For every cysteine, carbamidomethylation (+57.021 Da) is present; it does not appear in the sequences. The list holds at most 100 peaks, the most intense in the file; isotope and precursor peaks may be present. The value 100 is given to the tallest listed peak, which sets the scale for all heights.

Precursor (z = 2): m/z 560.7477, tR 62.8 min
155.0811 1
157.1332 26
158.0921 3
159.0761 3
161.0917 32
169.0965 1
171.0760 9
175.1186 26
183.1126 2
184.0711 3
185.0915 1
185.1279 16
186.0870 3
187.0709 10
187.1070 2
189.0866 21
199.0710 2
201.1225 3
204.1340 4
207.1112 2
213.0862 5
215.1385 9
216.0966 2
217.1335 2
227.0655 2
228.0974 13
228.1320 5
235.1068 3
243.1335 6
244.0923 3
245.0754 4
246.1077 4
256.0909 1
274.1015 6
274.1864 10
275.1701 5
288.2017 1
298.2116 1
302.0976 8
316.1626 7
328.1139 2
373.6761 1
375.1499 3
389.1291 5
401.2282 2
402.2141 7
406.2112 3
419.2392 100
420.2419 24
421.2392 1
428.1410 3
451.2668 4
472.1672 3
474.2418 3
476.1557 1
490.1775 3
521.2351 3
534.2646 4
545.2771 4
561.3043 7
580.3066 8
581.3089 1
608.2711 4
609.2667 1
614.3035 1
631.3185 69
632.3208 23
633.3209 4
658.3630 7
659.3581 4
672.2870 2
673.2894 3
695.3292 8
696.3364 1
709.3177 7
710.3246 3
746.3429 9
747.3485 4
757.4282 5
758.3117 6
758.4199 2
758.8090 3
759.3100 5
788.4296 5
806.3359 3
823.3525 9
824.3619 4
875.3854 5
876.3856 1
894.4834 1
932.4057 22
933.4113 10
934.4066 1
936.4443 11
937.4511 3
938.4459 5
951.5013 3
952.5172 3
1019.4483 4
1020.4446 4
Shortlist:
1) TSGEDPDPFR, probability 99%
Molecular formula: C47H69N13O19 | Calculated mass: 1119.4833 Da | Mass error: -2.2 ppm | Explained intensity: 64% | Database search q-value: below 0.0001 | Measured neutral mass: 1119.481 Da
What each peak is: 158.0921 is y1-NH3, 159.0761 is internal GE-CO, 161.0917 is a2, 171.0760 is b2-H2O, 175.1186 is y1, 185.0915 is internal DP-CO, 187.0709 is internal GE, 189.0866 is b2, 213.0862 is internal DP, 227.0655 is internal ED-H2O, 228.0974 is b3-H2O, 245.0754 is internal ED, 246.1077 is b3, 256.0909 is internal SGE-H2O, 274.1015 is internal SGE, 302.0976 is internal GED, 316.1626 is y5 2+, 328.1139 is internal DPD, 373.6761 is y6 2+, 375.1499 is b4, 389.1291 is internal SGED, 401.2282 is y3-H2O, 402.2141 is y3-NH3, 419.2392 is y3, 420.2419 is y3 isotope, 472.1672 is b5-H2O, 490.1775 is b5, 534.2646 is y4, 631.3185 is y5, 632.3208 is y5 isotope, 633.3209 is y5 2nd isotope, 746.3429 is y6, 747.3485 is y6 isotope, 875.3854 is y7, 876.3856 is y7 isotope, 932.4057 is y8, 933.4113 is y8 isotope, 934.4066 is y8 2nd isotope, 1019.4483 is y9, 1020.4446 is y9 isotope
Probable co-eluting peptide: AILNTSDMAGK (2+), giving 185.1279 is b2, 204.1340 is y2, 275.1701 is y3, 298.2116 is b3, 406.2112 is y4, 521.2351 is y5, 608.2711 is y6, 709.3177 is y7, 936.4443 is y9

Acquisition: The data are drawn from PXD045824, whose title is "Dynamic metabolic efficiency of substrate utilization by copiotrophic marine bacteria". Organisms in this study: Alteromonas macleodii and Ruegeria pomeroyi DSS-3. The sample: strain: DSS-3; material: cells; medium: acetate. Enzyme used for proteolysis: trypsin. Instrument for these spectra: Orbitrap Fusion.